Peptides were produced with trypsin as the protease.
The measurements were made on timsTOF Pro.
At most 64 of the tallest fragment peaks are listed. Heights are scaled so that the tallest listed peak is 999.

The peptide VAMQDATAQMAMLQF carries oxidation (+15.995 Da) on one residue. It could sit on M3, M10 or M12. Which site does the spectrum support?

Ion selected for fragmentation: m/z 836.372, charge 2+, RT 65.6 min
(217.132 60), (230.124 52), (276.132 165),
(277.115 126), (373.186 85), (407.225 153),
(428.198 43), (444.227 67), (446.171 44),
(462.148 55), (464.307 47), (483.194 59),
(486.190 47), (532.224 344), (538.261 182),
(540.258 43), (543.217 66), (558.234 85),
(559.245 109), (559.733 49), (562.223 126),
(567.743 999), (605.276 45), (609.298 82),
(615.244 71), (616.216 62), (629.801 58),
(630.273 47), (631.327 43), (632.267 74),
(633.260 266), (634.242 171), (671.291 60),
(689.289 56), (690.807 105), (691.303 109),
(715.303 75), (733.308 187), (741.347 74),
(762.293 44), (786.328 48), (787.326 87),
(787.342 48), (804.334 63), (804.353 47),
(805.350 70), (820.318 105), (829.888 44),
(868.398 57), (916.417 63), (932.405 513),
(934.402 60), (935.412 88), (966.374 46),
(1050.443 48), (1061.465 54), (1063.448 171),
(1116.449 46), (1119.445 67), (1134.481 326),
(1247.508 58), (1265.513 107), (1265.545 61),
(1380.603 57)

Assigned site M3: VAM(+15.99)QDATAQMAMLQF. It is M3, and not M10, that fits b6 at 632.267, b7 at 733.308 and b9 at 932.405. Evidence: b7 at 733.308, b9 at 932.405 and b11 at 1134.481. Fits M3. Does not fit M12.

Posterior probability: 0.99
Peaks accounted for: 407.23 y3, 538.26 y4, 609.30 y5, 868.40 y7, 632.27 b6, 733.31 b7, 804.35 b8, 932.41 b9, 1063.45 b10, 1134.48 b11, 1265.51 b12, 276.13 y2-H2O, 277.12 y2-NH3, 428.20 b4-H2O, 543.22 b5-H2O, 615.24 b6-NH3, 715.30 b7-H2O, 786.33 b8-H2O, 787.33 b8-NH3, 1247.51 b12-H2O, 373.19 internal MLQ, 444.23 internal AMLQ